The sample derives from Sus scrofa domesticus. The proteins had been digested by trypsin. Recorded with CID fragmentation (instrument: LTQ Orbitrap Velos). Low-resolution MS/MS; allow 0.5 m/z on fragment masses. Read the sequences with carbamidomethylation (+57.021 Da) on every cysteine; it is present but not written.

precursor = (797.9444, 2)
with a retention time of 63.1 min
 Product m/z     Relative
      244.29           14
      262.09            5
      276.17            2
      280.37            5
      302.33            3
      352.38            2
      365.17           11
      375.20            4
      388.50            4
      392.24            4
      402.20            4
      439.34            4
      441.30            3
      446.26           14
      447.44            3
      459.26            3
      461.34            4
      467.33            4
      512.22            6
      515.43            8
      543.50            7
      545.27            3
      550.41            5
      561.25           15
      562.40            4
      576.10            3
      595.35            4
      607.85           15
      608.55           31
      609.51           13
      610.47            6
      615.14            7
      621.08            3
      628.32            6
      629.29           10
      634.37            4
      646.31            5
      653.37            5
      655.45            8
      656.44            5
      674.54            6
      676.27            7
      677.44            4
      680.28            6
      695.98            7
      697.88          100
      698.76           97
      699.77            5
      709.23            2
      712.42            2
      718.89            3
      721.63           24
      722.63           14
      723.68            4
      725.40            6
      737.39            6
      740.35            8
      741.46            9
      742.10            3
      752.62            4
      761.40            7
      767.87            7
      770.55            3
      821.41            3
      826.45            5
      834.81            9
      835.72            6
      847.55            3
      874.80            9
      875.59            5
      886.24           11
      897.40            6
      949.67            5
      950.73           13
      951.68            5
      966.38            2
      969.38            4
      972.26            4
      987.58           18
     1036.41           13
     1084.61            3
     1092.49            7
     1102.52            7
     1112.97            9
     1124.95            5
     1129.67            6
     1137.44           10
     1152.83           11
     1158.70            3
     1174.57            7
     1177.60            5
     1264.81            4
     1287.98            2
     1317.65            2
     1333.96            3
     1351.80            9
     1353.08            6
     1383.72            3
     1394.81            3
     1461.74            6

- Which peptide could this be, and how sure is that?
    LSPGQYDLLPAPVPK 99%

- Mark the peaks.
  697.88 y13(2+), 608.55 y6, 721.63 y7, 987.58 b9, 722.63 y7 isotope, 244.29 y2, 609.51 y6 isotope, 629.29 b6-17, 1112.97 y10, 834.81 y8, 874.80 b8, 1351.80 b13, 741.46 y14(2+), 761.40 b7, 628.32 b6-18, 835.72 y8 isotope, 280.37 b3-18, 949.67 y9, 1394.81 y13, 1333.96 b13-18, 1084.61 b10

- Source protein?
  Uncharacterized protein C2orf61 homolog (A0A480ERX7), residues 205 to 219 (not unique: other genes encoding it, 2).